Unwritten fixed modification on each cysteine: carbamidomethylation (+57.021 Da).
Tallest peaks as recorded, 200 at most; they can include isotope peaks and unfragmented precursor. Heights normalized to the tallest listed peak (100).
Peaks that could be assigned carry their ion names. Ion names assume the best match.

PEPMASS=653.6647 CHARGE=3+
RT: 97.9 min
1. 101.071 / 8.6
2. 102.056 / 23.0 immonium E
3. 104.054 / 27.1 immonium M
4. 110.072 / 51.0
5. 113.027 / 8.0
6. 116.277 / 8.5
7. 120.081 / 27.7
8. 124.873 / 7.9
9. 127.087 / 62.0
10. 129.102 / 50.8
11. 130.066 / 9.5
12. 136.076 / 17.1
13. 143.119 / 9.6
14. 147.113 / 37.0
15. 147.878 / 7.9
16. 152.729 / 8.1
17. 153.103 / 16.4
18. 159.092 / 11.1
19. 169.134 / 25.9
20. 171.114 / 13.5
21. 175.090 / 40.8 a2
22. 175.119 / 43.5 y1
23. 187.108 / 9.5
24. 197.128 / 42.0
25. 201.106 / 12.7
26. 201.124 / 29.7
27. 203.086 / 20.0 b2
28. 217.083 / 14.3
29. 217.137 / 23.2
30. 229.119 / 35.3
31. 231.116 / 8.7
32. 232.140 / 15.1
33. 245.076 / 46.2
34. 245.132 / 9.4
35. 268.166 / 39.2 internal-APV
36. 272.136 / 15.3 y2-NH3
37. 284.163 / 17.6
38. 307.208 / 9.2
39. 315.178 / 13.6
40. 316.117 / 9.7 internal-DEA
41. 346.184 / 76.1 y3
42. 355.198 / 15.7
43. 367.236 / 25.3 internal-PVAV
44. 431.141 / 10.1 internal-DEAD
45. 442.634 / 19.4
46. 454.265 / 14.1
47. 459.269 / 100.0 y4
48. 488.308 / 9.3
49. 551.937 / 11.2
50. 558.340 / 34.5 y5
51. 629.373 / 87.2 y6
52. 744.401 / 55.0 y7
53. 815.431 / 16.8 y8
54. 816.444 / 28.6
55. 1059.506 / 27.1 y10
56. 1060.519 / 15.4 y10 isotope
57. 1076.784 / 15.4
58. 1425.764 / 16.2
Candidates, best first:
1) AMAPVAVM[Oxidation]IDEADAVLGNR	95%
Mods: oxidation on M8
Elemental formula: C82H139N23O28S2
Matched intensity: 46%
Bonds covered: 9 of 18
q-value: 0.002
From protein: Uncharacterized AAA domain-containing protein ycf46 (HMPREF9195_01322, A0AA87NQT6)
Position in protein: 382-400
Residues the ladder does not order: A1-M2, A3-I9, D10-E11, G17-N18

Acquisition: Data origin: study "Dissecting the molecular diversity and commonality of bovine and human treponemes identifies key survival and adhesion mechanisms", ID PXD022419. Sample conditions: organism: Treponema sp. T19; material: cell pellet. Proteins were subjected to digestion with trypsin. Data acquired on Q Exactive.